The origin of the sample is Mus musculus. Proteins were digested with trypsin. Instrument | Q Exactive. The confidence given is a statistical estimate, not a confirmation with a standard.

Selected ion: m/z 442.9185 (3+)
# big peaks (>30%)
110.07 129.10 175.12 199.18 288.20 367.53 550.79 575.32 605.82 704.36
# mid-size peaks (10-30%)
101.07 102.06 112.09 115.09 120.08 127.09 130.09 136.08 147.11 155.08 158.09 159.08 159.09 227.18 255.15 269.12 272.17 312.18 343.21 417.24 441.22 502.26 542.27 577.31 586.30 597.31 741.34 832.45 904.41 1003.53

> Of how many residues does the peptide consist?
A total of 12 residues.

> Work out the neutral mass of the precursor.
Taking the proton mass 1.00728 off the m/z and then multiplying by 3 gives 1325.734 Da.

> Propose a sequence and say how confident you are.
ILPGNKESAEIR, 0.99

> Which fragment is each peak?
175.12,y1
288.20,y2
417.24,y3
575.32,y5
704.36,y6
832.45,y7
502.26,y9^2
550.79,y10^2
367.53,y10^3
227.18,b2
158.09,y1-NH3
542.27,y10-NH3^2
199.18,a2
127.09,PG-CO internal
155.08,PG internal
159.08,SA internal
269.12,PGN internal
102.06,immonium E
112.09,immonium R-NH3